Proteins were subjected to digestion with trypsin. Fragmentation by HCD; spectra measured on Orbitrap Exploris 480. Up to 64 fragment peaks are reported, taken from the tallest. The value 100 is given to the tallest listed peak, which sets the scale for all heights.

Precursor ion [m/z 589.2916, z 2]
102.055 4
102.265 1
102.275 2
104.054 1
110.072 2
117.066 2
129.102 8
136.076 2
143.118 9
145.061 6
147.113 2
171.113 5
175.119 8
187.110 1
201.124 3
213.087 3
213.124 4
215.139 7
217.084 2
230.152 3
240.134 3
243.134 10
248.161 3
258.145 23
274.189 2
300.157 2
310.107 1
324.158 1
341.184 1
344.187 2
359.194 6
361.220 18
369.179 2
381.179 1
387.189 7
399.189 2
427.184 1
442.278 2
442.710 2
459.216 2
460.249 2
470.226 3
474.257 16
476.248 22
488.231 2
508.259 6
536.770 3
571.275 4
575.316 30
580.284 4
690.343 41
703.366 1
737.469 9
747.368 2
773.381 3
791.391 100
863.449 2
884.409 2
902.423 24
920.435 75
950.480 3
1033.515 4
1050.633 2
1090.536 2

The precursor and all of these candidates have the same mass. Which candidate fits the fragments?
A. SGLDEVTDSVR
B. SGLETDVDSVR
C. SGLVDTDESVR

B, SGLETDVDSVR. Match counts for b and y ions: 9 for A, 14 for B and 8 for C.

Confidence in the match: 99%
Peaks accounted for: [(102.055, "E immonium"), (117.066, "a2"), (143.118, "int. GL-CO"), (145.061, "b2"), (171.113, "int. GL"), (175.119, "y1"), (187.110, "int. SV"), (215.139, "int. LE-CO"), (217.084, "int. TD"), (230.152, "a3"), (240.134, "b3-H2O"), (243.134, "int. LE"), (258.145, "b3"), (274.189, "y2"), (300.157, "int. GLE"), (359.194, "a4"), (361.220, "y3"), (369.179, "b4-H2O"), (387.189, "b4"), (459.216, "y4-NH3"), (470.226, "b5-H2O"), (476.248, "y4"), (488.231, "b5"), (508.259, "y9-H2O 2+"), (536.770, "y10-H2O 2+"), (575.316, "y5"), (580.284, "precursor-H2O 2+"), (690.343, "y6"), (773.381, "y7-H2O"), (791.391, "y7"), (902.423, "y8-H2O"), (920.435, "y8"), (1033.515, "y9"), (1090.536, "y10")]